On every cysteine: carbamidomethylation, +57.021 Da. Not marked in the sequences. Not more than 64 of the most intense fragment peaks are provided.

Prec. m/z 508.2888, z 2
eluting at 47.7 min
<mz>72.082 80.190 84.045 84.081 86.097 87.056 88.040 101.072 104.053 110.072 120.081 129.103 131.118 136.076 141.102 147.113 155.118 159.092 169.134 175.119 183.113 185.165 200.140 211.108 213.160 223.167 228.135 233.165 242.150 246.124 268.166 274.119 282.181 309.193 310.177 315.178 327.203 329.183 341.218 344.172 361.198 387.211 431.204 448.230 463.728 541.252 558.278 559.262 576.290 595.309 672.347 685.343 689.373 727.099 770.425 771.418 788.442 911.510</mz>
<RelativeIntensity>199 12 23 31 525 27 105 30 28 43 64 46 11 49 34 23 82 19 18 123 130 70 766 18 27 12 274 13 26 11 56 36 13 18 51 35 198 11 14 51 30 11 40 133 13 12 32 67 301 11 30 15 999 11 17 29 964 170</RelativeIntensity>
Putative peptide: NLVIQSWR - almost certain, 99%
PTMs: none
Elemental formula: C46H74N14O12
Calculated monoisotopic mass: 1014.5611 Da
Explained intensity: 83%
Backbone bonds with an ion: 6 of 7
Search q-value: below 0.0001
Observed mass: 1014.563 Da
Assignments:
72.082: V immonium
84.045: Q-NH3 immonium
86.097: L/I immonium
87.056: a1
101.072: Q immonium
159.092: W immonium
175.119: y1
185.165: int(LV-CO)
200.140: a2
211.108: b2-NH3
213.160: int(LV)
228.135: b2
242.150: int(IQ)
246.124: int(SW-CO)
274.119: int(SW)
309.193: b3-H2O
310.177: b3-NH3
327.203: b3
329.183: int(IQS)
341.218: int(VIQ)
344.172: y2-NH3
361.198: y2
431.204: y3-NH3
448.230: y3
558.278: y4-H2O
559.262: y4-NH3
576.290: y4
672.347: y5-NH3
689.373: y5
770.425: y6-H2O
771.418: y6-NH3
788.442: y6

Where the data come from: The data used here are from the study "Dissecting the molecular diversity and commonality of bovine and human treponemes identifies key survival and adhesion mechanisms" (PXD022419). Sample conditions: organism: Treponema phagedenis; material: cell pellet. Proteolytic enzyme: trypsin. Instrument = Q Exactive.